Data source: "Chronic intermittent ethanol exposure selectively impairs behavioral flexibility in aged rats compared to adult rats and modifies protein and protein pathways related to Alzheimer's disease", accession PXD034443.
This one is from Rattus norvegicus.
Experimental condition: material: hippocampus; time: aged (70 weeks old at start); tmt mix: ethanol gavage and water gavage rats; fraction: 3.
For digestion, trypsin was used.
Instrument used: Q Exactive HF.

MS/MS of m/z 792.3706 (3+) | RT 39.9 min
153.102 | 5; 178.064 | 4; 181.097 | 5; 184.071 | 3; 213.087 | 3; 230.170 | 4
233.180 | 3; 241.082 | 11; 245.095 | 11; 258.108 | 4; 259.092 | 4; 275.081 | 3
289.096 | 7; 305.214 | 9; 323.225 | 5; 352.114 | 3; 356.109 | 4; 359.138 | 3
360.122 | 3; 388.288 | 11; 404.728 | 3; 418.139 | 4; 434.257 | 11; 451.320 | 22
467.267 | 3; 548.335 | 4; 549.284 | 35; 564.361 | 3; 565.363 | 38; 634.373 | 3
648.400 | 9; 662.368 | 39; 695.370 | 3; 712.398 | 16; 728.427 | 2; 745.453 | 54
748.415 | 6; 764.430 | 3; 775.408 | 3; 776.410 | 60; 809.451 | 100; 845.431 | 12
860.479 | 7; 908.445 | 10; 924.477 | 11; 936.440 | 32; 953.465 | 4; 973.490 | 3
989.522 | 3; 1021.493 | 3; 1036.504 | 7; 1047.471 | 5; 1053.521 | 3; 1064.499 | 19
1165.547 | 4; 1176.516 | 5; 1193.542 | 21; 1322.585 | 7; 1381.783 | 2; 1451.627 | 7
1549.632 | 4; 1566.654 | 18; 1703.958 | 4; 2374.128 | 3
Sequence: [+304.2071]-EDLNC[+57.0215]QEEEDPM[+15.9949]NK[+304.2071] - 99%
Mods: a TMTpro tag on the N-terminus, carbamidomethylation on C5, oxidation on M12 and a TMTpro tag on K14
Share of listed intensity explained: 87%
Backbone bonds with an ion: 13 of 13
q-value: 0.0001
Source protein: Eukaryotic translation initiation factor 3 subunit G (Eif3g, Q5RK09)
Position in protein: 135-148
Protein's organism: Rattus norvegicus
Observed mass: 2374.090 Da
Ions assigned: [(809.45, "y4"), (776.41, "b4"), (745.45, "y4-CH4SO"), (662.37, "b3"), (565.36, "y2"), (549.28, "b2"), (936.44, "b5"), (451.32, "y1"), (1193.54, "b7"), (1064.50, "b6"), (1566.65, "b10"), (712.40, "y3"), (245.10, "internal PM[+15.9949]"), (434.26, "b1"), (924.48, "y5"), (241.08, "internal EE-H2O"), (908.45, "a5"), (305.21, "cleaved tag"), (648.40, "y3-CH4SO"), (1322.59, "b8"), (1036.50, "a6"), (289.10, "internal C[+57.0215]Q"), (860.48, "y5-CH4SO"), (1451.63, "b9"), (748.42, "a4"), (1047.47, "b6-NH3"), (1176.52, "b7-NH3"), (1165.55, "y7-NH3"), (259.09, "internal EE"), (258.11, "internal QE"), (418.14, "internal C[+57.0215]QE"), (1549.63, "b10-NH3"), (548.34, "y2-NH3"), (1053.52, "y6"), (989.52, "y6-CH4SO"), (360.12, "internal DPM[+15.9949]"), (634.37, "a3"), (359.14, "internal PM[+15.9949]N"), (695.37, "y3-NH3"), (213.09, "internal DP"), (275.08, "internal NC[+57.0215]")]